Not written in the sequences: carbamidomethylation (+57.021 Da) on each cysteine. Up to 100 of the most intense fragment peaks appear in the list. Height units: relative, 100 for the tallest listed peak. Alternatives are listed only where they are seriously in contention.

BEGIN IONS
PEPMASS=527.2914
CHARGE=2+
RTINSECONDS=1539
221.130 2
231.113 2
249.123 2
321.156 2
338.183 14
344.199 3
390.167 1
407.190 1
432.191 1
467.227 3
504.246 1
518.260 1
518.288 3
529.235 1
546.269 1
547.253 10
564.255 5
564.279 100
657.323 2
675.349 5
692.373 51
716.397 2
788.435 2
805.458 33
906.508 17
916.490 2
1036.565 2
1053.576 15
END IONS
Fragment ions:
* 338.183 = y2
* 467.227 = y3
* 564.279 = y4
* 692.373 = y5
* 805.458 = y6
* 906.508 = y7
* 249.123 = b2
* 716.397 = b6
* 321.156 = y2-NH3
* 546.269 = y4-H2O
* 547.253 = y4-NH3
* 675.349 = y5-NH3
* 788.435 = y6-NH3
* 231.113 = b2-H2O
* 344.199 = b3-H2O
* 221.130 = a2
* 518.288 = prec-H2O++
* 1053.576 = prec
* 390.167 = internal PEY
* 518.260 = internal KPEY
Best hit: FTIKPEYR 99%
Elemental formula: C50H76N12O13; Theoretical neutral mass: 1052.5655 Da; Matched intensity: 94%; Measured neutral mass: 1052.568 Da; Residues the ladder does not order: Y7-R8

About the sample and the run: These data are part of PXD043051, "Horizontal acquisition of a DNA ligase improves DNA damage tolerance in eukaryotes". The sample was obtained from Adineta vaga. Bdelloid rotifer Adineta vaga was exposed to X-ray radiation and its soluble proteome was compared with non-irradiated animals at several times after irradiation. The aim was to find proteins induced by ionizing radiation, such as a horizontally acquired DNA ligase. Recorded for this sample: material: whole animal soluble protein extract. Cleavage enzyme: trypsin. The instrument in this experiment was timsTOF Pro.